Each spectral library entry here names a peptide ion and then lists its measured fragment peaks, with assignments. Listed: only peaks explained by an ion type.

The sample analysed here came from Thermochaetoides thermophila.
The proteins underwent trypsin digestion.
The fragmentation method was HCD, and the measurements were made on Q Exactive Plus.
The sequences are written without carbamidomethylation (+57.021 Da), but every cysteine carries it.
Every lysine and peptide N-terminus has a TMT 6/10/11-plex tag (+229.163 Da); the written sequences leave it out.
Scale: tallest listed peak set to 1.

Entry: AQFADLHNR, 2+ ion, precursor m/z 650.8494
762.397  1.000 (b5+)
539.304  0.818 (y4+)
230.170  0.362 (tag ion)
642.338  0.349 (prec-NH3++)
875.481  0.311 (b6+)
175.118  0.194 (y1+)
110.071  0.172 (immonium H)
301.206  0.168 (b1+)
429.265  0.148 (b2+)
1000.494  0.129 (y8+)
872.435  0.117 (y7+)
641.845  0.092 (prec-H2O++)
576.334  0.088 (b3+)
273.212  0.084 (a1+)
522.277  0.078 (y4-NH3+)
1012.540  0.077 (b7+)
647.371  0.069 (b4+)
563.797  0.062 (b8++)
725.370  0.061 (y6+)
409.193  0.061 (y3-NH3+)
272.134  0.060 (y2-NH3+)
426.219  0.055 (y3+)
289.160  0.053 (y2+)
506.773  0.049 (b7++)
654.327  0.048 (y5+)
983.469  0.047 (y8-NH3+)
251.149  0.047 (int(LH))
548.336  0.041 (a3+)
252.108  0.035 (int(HN))
Reliability: 0.99